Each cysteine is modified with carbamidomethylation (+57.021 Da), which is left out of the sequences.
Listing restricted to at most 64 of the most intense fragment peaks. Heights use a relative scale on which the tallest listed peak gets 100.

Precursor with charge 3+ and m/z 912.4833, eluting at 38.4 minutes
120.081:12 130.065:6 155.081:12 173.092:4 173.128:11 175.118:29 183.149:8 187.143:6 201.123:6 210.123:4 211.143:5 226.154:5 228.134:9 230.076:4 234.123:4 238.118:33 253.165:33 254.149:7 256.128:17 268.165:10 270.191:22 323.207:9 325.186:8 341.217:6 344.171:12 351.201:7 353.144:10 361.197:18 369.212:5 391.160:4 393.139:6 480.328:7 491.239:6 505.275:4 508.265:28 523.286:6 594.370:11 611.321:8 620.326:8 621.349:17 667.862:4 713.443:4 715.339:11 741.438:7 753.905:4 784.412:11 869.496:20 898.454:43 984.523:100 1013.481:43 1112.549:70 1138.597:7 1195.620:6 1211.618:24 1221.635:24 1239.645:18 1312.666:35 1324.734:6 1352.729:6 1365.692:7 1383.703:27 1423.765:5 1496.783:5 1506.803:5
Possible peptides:
  LRPINFQDPGTIATVVDNYLFWR (confidence 99%)
Calculated monoisotopic mass: 2734.4231 Da
Mass error: +1.8 ppm
Backbone bonds with an ion: 19 of 22
Stretches of unproven order: L1-R2, P3-I4, P9-G10
Fragment ions: immonium F 120.08; int PG 155.08; int AT 173.09; int TV-CO 173.13; y1 175.12; int PI-CO 183.15; int TV 201.12; int PI 211.14; int IN 228.13; int DN 230.08; int PGT-H2O 238.12; b2-NH3 253.17; int PGT 256.13; b2 270.19; int PIN 325.19; y2-NH3 344.17; y2 361.20; int PGTI 369.21; int FQD 391.16; int DNY 393.14; b4 480.33; y3-NH3 491.24; y3 508.27; b5 594.37; b11-H2O 2+ 611.32; b11 2+ 620.33; y4 621.35; b12-H2O 2+ 667.86; a6 713.44; int PINFQD 715.34; b6 741.44; b14-H2O 2+ 753.91; y5 784.41; b7 869.50; y6 898.45; b8 984.52; y7 1013.48; y8 1112.55; b10 1138.60; y9 1211.62; b11-H2O 1221.64; b11 1239.65; y10 1312.67; a12 1324.73; b12 1352.73; y11-H2O 1365.69; y11 1383.70; b13 1423.77; y12 1496.78; b14-H2O 1506.80

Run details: Species listed for the study: Candidatus Kuenenia stuttgartensis and Candidatus Brocadia sapporoensis. Experimental condition: material: enrichment culture biomass. Protease: trypsin. MS2 spectra: HCD, acquired on Q Exactive.